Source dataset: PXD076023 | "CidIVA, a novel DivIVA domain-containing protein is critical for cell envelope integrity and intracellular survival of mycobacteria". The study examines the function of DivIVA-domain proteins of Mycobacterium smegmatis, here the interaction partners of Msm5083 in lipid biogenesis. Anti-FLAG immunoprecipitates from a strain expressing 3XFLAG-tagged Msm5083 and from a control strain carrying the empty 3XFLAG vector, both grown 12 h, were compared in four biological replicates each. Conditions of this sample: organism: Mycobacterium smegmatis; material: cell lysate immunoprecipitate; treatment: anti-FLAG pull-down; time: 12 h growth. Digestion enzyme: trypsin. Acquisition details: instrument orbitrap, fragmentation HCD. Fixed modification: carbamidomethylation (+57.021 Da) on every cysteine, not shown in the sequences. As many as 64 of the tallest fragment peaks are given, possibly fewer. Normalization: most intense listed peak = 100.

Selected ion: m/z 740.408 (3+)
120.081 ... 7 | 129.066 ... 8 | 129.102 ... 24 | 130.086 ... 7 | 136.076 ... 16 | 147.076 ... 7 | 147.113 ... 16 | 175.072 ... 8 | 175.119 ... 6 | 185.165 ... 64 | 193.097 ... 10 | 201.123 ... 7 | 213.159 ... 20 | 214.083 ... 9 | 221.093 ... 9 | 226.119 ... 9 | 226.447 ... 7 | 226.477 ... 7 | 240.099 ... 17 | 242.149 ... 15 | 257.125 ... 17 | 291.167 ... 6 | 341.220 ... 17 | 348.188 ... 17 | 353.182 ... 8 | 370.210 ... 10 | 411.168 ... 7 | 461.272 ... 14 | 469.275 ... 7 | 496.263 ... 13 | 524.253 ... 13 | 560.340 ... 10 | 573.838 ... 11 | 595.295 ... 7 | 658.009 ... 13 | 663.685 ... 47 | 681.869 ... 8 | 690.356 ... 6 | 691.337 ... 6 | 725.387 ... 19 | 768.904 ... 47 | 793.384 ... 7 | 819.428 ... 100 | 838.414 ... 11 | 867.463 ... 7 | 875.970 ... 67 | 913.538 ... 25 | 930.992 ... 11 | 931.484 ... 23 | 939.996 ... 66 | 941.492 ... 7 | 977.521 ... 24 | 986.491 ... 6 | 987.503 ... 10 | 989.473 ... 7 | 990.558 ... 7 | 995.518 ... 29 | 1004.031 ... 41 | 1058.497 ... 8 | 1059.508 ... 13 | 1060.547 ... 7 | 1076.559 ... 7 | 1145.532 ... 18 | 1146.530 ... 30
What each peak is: 819.428 (y16++); 875.970 (y17++); 939.996 (y18++); 185.165 (a2+); 768.904 (y15++); 1004.031 (y19++); 995.518 (y19-NH3++); 129.102 (y1-H2O+); 931.484 (y18-NH3++); 213.159 (b2+); 725.387 (y14++); 348.188 (y4+); 341.220 (b3+); 257.125 (int QQ); 136.076 (Y immonium); 147.113 (y1+); 242.149 (int LQ); 461.272 (y5+); 930.992 (y18-H2O++); 573.838 (y11++); 560.340 (y6+); 370.210 (int LQQ); 175.072 (int SS); 681.869 (y13++); 867.463 (y17-NH3++); 130.086 (y1-NH3+); 941.492 (b9-NH3+); 469.275 (b4+); 147.076 (int SS-CO); 990.558 (y10+); 291.167 (y3+)
Putative IDs: {"VLQQLTSSTDRPYAVVLGGSK": 0.99}
Mods: none | Formula: C97H163N27O32 | Theoretical neutral mass: 2218.1957 Da | Intensity explained: 65% | Cleavages seen: 14 of 20 | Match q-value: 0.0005